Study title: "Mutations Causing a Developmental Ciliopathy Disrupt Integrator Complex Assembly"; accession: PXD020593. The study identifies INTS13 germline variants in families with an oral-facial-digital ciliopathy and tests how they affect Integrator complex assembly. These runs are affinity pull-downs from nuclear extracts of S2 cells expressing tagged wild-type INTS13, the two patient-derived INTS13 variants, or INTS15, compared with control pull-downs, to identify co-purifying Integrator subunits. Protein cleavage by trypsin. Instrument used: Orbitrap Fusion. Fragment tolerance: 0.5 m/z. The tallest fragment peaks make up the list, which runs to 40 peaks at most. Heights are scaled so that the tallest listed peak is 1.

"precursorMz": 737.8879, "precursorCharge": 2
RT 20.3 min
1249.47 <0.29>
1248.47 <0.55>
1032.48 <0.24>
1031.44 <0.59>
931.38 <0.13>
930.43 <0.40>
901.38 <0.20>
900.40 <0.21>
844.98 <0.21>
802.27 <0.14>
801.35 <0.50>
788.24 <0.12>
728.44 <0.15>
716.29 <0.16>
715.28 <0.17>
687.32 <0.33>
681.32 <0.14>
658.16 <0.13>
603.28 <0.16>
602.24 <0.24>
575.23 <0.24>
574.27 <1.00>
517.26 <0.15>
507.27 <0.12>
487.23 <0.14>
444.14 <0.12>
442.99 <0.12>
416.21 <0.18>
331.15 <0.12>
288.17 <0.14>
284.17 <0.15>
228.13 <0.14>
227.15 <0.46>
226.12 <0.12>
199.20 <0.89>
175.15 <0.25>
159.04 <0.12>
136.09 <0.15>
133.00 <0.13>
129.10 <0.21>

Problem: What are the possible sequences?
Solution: ILGC(cam)TENIGTQIR, very high

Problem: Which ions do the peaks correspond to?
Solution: y1 (175.15), a2 (199.20), b2 (227.15), b3 (284.17), y2 (288.17), y3 (416.21), b4 (444.14), y9-H2O++ (507.27), y4 (517.26), y5 (574.27), y5 13C (575.23), y12++ (681.32), y6 (687.32), b7 (788.24), y7 (801.35), y7 13C (802.27), y8 (930.43), y8 13C (931.38), y9 (1031.44), y9 13C (1032.48), y11 (1248.47), y11 13C (1249.47)

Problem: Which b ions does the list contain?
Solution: b2, b3, b4 and b7.

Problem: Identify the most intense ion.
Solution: It is y5 at m/z 574.27: the last 5 residues (GTQIR), charge 1+.

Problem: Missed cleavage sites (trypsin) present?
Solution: None.

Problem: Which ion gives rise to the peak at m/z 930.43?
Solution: m/z 930.43 is assigned as y8, that is, the last 8 residues (ENIGTQIR), charge 1+.